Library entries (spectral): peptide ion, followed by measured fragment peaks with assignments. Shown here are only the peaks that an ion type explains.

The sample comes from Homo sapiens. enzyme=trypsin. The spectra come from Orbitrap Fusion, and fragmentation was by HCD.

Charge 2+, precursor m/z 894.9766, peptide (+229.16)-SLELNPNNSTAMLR
(158.092) 8 [y1-NH3]
(175.118) 58 [y1]
(212.103) 12 [NP internal]
(230.170) 60 [tag ion]
(271.176) 13 [y2-NH3]
(288.203) 7 [y2]
(289.206) 21 [a1]
(317.201) 56 [b1]
(326.146) 13 [NPN internal]
(402.291) 20 [a2]
(430.285) 30 [b2]
(490.282) 9 [y4]
(531.333) 22 [a3]
(559.328) 100 [b3]
(644.417) 10 [a4]
(672.412) 44 [b4]
(678.356) 9 [y6]
(758.464) 16 [a5]
(786.454) 95 [b5]
(792.402) 10 [y7]
(885.971) 8 [prec-H2O^2]
(886.467) 24 [prec-NH3^2]
(889.414) 7 [y8-NH3]
(986.477) 10 [y9-NH3]
(1003.496) 78 [y9]
(1100.510) 13 [y10-NH3]
(1117.540) 39 [y10]
(1230.623) 41 [y11]
(1359.663) 25 [y12]
(1472.748) 18 [y13]
Probability: 99%

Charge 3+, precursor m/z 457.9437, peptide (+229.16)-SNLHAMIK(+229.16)
(181.108) 3 [HA-CO internal]
(209.104) 7 [HA internal]
(230.170) 35 [tag ion]
(317.202) 6 [b1]
(341.197) 47 [b4^2]
(376.275) 57 [y1]
(376.716) 16 [b5^2]
(403.250) 11 [a2]
(431.244) 59 [b2]
(489.359) 40 [y2]
(516.334) 48 [a3]
(544.329) 100 [b3]
(620.401) 37 [y3]
(681.385) 5 [b4]
(691.437) 34 [y4]
(752.429) 4 [b5]
Probability: 99%

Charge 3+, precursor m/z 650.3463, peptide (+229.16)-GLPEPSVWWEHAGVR
(157.097) 7 [GV internal]
(159.091) 100 [imm(W)]
(167.081) 13 [PS-H2O internal]
(175.118) 21 [y1]
(185.090) 9 [PS internal]
(209.103) 6 [HA internal]
(227.103) 6 [PE internal]
(230.170) 20 [tag ion]
(270.156) 7 [y5^2]
(287.192) 10 [b1]
(331.210) 8 [y3]
(372.280) 17 [a2]
(400.274) 65 [b2]
(402.242) 15 [y4]
(522.273) 5 [y5-NH3]
(539.304) 32 [y5]
(598.371) 12 [a4]
(626.369) 71 [b4]
(662.335) 12 [y11^2]
(668.345) 30 [y6]
(782.459) 11 [a6]
(792.443) 21 [b6-H2O]
(810.454) 27 [b6]
(854.424) 41 [y7]
(881.525) 15 [a7]
(909.523) 18 [b7]
(1040.498) 29 [y8]
(1139.565) 5 [y9]
(1323.659) 5 [y11]
Probability: 99%

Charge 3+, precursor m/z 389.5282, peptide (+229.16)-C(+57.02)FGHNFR
(120.080) 100 [imm(F)]
(133.043) 7 [imm(C(cam))]
(158.092) 10 [y1-NH3]
(175.118) 47 [y1]
(230.169) 44 [tag ion]
(252.109) 8 [HN internal]
(287.148) 20 [y4^2]
(305.160) 6 [y2-NH3]
(322.186) 23 [y2]
(362.205) 30 [a1]
(419.200) 16 [y3-NH3]
(423.199) 7 [b5^2]
(436.229) 66 [y3]
(537.268) 26 [b2]
(566.296) 10 [a3]
(573.290) 16 [y4]
(594.286) 58 [b3]
(630.304) 12 [y5]
(777.380) 8 [y6]
Probability: 99%

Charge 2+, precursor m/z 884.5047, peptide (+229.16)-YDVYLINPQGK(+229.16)
(136.075) 6 [imm(Y)]
(226.118) 5 [PQ internal]
(230.169) 98 [tag ion]
(365.238) 10 [a1]
(376.274) 19 [y1]
(393.232) 18 [b1]
(433.295) 32 [y2]
(508.258) 100 [b2]
(544.328) 7 [y3-NH3]
(561.353) 7 [y3]
(579.335) 12 [a3]
(607.327) 47 [b3]
(640.398) 6 [y4-H2O]
(658.405) 91 [y4]
(742.394) 15 [a4]
(755.428) 8 [y5-NH3]
(770.389) 75 [b4]
(772.447) 39 [y5]
(875.993) 5 [prec-NH3^2]
(996.560) 29 [b6]
(998.609) 11 [y7]
(1110.596) 23 [b7]
(1161.674) 10 [y8]
(1260.752) 5 [y9]
Probability: 99%

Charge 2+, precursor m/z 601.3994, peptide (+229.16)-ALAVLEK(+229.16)
(230.170) 100 [tag ion]
(273.212) 28 [a1]
(301.207) 44 [b1]
(376.275) 43 [y1]
(386.297) 9 [a2]
(414.292) 37 [b2]
(457.331) 8 [a3]
(485.327) 56 [b3]
(505.320) 28 [y2]
(584.396) 46 [b4]
(618.403) 34 [y3]
(697.476) 20 [b5]
(717.469) 19 [y4]
(788.511) 23 [y5]
(826.514) 14 [b6]
(901.592) 15 [y6]
Probability: 99%